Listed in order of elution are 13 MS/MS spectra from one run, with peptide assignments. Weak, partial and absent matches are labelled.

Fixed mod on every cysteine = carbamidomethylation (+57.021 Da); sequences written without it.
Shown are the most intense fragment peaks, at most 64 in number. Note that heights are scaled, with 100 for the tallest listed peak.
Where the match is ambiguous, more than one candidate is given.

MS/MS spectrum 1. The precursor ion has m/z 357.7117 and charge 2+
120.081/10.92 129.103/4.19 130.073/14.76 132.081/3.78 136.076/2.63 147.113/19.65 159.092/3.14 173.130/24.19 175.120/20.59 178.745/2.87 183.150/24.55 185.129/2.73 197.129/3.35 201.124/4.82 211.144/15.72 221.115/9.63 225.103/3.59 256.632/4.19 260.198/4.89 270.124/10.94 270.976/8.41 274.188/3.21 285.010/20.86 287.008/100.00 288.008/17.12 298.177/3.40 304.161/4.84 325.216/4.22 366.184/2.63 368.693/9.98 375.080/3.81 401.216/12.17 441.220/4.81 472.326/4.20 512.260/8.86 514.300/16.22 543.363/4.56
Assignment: unknown

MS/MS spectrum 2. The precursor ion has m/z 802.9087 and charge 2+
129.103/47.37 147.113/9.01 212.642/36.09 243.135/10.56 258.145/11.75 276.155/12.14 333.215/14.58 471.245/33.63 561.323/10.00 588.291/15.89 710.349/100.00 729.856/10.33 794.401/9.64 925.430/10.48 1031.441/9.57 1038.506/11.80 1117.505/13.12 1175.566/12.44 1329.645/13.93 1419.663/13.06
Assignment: unassigned

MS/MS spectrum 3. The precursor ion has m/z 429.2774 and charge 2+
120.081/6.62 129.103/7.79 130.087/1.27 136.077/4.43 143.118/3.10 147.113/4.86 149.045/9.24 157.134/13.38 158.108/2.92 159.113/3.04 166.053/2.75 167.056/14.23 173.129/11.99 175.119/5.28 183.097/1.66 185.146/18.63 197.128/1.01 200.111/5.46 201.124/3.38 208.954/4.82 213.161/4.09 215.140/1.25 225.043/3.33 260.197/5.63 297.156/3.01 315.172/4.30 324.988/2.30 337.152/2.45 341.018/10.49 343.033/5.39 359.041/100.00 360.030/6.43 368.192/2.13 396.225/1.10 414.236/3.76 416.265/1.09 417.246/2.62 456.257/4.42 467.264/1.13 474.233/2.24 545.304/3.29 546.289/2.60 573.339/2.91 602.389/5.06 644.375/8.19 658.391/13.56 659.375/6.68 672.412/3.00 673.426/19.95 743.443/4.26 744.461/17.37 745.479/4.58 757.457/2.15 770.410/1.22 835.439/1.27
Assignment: IAAGSVVLK (good)
Theoretical neutral mass: 856.5382 Da | Bonds covered: 5 of 8
Explained peaks: 673.426 y7, 744.461 y8, 157.134 a2, 129.103 y1-H2O, 260.197 y2, 602.389 y6, 147.113 y1, 130.087 y1-NH3

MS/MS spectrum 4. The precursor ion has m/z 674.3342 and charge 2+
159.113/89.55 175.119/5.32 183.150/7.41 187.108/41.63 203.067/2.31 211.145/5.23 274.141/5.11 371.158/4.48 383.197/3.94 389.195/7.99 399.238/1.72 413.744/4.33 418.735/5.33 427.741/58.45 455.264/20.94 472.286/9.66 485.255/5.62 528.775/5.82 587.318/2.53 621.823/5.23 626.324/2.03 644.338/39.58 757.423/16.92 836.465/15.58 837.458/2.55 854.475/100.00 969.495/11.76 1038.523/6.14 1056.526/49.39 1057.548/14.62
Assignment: no reliable match

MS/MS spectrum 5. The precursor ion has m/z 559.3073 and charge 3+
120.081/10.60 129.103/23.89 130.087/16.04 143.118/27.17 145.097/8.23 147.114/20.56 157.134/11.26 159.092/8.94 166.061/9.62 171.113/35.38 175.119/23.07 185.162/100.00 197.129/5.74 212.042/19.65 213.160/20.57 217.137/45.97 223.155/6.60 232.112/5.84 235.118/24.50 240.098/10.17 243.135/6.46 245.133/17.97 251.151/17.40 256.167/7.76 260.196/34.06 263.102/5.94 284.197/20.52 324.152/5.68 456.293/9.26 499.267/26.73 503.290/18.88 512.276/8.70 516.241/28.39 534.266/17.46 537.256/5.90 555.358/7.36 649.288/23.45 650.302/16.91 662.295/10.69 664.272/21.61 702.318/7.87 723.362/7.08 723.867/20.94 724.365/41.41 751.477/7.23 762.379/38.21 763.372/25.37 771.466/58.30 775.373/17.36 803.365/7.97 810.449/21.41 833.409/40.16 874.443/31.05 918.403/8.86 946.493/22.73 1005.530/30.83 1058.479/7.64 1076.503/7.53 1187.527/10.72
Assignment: LVQSNEPHPTAIELK (good)
Theoretical neutral mass: 1674.8941 Da | Bonds covered: 5 of 14
Explained peaks: 185.162 a2, 771.466 y7, 260.196 y2, 129.103 y1-H2O, 723.867 y13-NH3(2+), 213.160 b2, 147.114 y1, 503.290 y9(2+), 130.087 y1-NH3, 512.276 internal PTAIE, 555.358 y5-H2O, 723.362 y13-H2O(2+)

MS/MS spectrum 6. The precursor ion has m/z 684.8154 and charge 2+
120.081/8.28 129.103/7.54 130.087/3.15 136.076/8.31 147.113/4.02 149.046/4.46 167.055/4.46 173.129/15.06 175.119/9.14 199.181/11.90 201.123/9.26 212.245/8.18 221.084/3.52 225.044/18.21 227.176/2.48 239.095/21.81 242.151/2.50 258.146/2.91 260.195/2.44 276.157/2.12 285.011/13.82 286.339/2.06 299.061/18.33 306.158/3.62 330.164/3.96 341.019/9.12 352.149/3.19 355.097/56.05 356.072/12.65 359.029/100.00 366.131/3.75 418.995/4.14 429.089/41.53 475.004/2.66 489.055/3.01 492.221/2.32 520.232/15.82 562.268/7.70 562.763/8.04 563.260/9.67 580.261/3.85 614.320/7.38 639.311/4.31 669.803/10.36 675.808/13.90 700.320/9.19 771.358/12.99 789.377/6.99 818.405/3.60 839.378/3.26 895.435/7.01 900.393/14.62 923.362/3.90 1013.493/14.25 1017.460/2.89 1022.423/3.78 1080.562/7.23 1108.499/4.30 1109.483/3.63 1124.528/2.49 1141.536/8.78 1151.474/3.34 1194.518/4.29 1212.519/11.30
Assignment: none found

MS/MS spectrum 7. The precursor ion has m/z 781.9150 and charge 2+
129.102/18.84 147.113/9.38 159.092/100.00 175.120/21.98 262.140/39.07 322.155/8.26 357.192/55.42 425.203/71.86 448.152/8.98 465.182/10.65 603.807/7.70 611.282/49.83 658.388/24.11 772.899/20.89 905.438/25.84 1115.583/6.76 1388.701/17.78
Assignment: unknown

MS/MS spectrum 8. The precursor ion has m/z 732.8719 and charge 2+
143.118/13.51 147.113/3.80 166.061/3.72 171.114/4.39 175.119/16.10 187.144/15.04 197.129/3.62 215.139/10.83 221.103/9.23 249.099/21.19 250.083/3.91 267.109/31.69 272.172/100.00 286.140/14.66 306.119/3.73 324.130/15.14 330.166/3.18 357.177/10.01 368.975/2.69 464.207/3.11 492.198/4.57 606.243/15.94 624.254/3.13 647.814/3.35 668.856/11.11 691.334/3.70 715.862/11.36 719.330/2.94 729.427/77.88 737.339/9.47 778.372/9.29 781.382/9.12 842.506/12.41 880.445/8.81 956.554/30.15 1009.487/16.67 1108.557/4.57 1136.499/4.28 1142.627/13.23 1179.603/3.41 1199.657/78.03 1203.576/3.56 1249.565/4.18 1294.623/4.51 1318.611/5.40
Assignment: GIDVAVMMRDTTR (speculative)
Explained peaks: 1009.487 y8, 175.119 y1, 286.140 b3, 143.118 a2, 1294.623 y11, 171.114 b2, 1179.603 y10, 647.814 y11(2+)
Likely also present: EHGWNIPLATTAR, 2+, precursor 733.38. Ions: 267.109 b2, 324.130 b3, 624.254 b5, 729.427 y7, 737.339 b6, 842.506 y8, 956.554 y9, 1142.627 y10, 1199.657 y11

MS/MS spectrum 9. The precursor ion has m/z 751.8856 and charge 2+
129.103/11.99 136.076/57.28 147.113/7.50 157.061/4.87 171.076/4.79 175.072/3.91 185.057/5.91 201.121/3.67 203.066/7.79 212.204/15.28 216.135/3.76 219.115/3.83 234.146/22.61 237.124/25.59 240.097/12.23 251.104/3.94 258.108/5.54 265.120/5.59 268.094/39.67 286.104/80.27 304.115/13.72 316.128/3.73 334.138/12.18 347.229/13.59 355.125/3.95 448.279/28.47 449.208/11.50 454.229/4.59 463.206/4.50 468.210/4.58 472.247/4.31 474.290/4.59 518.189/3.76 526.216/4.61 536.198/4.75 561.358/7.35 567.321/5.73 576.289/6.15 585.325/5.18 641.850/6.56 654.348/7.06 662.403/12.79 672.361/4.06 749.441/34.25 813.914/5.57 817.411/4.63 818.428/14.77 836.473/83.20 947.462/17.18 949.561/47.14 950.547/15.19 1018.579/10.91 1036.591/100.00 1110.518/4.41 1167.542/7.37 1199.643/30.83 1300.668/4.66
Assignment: no reliable match
A peptide near this m/z would explain some peaks: SSYGYEELLACGR, 2+, precursor 752.84. Ions: 175.072 b2, 463.206 y4, 576.289 y5, 947.462 y8, 1110.518 y9, 1167.542 y10

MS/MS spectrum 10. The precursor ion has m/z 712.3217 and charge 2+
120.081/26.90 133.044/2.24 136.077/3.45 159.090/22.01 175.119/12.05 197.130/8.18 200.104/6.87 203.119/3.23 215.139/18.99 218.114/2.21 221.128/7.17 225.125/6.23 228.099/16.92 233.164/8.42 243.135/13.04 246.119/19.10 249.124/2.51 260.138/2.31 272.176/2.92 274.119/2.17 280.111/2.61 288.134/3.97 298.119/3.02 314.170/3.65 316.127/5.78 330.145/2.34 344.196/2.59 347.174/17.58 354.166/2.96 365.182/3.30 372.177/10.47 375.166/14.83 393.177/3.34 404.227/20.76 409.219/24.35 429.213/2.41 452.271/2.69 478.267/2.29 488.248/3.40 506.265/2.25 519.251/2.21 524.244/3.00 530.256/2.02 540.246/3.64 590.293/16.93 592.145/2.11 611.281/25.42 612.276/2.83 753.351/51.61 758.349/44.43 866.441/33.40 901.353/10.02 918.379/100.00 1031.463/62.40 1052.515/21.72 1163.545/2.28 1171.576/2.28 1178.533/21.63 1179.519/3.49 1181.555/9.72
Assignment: not identified
A peptide near this m/z would explain some peaks: ELEWLYADTGAR, 2+, precursor 712.35. Ions: 175.119 y1, 243.135 b2, 372.177 b3, 404.227 y4, 519.251 y5, 590.293 y6, 753.351 y7, 866.441 y8, 1052.515 y9, 1178.533 b10, 1181.555 y10

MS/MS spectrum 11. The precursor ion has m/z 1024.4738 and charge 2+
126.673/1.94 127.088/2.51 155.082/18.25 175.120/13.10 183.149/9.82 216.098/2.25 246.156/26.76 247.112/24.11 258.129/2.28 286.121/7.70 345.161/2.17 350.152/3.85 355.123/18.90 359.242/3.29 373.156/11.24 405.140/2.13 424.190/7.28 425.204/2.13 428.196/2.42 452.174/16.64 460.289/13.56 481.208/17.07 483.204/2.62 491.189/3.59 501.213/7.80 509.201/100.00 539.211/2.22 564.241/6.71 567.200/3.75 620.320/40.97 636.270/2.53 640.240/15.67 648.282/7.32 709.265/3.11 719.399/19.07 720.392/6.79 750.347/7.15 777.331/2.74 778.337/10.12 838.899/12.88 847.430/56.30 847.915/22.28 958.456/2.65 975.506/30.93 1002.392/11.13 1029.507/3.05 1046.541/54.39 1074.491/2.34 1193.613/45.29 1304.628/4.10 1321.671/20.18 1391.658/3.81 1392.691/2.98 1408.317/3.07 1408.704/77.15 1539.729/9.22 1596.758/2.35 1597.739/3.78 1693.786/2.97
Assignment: unassigned

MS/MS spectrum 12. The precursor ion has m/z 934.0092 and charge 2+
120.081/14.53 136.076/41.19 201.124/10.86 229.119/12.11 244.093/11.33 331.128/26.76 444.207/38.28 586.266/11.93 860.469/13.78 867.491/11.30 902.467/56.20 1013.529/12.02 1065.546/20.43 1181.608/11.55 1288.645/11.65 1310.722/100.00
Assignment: LSQDLPTVIEIVDAPEK (tentative)
Explained peaks: 1310.722 y12, 444.207 b4, 201.124 b2

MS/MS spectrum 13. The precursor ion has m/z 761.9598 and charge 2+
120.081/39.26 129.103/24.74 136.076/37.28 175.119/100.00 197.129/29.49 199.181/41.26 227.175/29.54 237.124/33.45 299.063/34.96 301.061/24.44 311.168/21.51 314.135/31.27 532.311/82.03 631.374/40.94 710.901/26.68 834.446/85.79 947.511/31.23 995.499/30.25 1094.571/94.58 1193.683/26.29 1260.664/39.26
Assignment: unassigned

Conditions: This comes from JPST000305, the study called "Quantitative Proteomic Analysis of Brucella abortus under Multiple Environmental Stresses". The sample material stems from Brucella abortus. Sample conditions: strain: 104-M; material: cells. The protease used was trypsin. Mass spectrometer used: Q Exactive.